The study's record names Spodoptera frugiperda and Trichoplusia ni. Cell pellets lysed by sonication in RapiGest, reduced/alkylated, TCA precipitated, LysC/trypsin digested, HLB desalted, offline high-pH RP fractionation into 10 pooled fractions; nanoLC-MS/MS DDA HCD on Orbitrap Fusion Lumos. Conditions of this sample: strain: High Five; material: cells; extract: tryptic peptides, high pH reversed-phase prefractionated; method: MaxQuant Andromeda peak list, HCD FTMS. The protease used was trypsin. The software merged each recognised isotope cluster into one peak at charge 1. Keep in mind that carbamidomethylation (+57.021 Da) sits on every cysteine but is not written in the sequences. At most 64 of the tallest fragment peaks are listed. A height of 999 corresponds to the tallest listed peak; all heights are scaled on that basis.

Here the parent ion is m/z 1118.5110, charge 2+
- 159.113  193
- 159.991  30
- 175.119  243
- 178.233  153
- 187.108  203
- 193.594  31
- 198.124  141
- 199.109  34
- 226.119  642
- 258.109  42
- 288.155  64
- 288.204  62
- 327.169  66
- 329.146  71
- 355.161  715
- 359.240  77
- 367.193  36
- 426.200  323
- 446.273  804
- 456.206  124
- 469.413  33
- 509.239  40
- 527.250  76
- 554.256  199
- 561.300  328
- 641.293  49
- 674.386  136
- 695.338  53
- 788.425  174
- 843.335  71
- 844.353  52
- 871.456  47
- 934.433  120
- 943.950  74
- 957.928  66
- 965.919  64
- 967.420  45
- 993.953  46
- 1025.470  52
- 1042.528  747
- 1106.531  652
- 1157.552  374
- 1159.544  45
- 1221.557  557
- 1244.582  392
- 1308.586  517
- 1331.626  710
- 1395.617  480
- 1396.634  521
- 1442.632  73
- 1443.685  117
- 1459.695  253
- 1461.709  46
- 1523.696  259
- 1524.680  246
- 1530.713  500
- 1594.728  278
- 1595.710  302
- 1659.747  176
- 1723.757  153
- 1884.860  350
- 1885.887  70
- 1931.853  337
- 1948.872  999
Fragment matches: 175.119 -> y1 +R; 288.204 -> y2 +I; 359.240 -> y3 +A; 446.273 -> y4 +S; 561.300 -> y5 +D; 674.386 -> y6 +L; 788.425 -> y7 +N; 1106.531 -> y10 +GNM[+15.9949]; 1221.557 -> y11 +N[+0.9840]; 1308.586 -> y12 +S; 1395.617 -> y13 +S; 1523.696 -> y14 +Q; 1594.728 -> y15 +A; 1723.757 -> y16 +E; 1948.872 -> y18 +PQ; 1025.470 -> y19²⁺ +T; 187.108 -> b2 +SV; 288.155 -> b3 +T; 1042.528 -> y10-CH4SO; 1157.552 -> y11-CH4SO; 1244.582 -> y12-CH4SO; 1331.626 -> y13-CH4SO; 1530.713 -> y15-CH4SO; 1884.860 -> y18-CH4SO; 1931.853 -> y18-NH3; 367.193 -> b4-H2O; 695.338 -> b7-H2O; 159.113 -> a2; 198.124 -> internal PQ-CO; 199.109 -> internal TP; 226.119 -> internal PQ; 258.109 -> internal QE; 327.169 -> internal TPQ; 329.146 -> internal QEA; 355.161 -> internal PQE; 426.200 -> internal PQEA; 456.206 -> internal TPQE; 554.256 -> internal PQEAQ; 641.293 -> internal PQEAQS
What it could be:
- SVTPQEAQSSN[+0.9840]GNM[+15.9949]NLDSAIR: 99%
Molecular formula: C88H146N28O38S | Intensity explained: 81% | Protein match: mRNA-decapping enzyme 1A (LOC113499084, A0A7E5W3M3) | Order not shown by the fragments: S1-V2, P4-Q5, G12-M14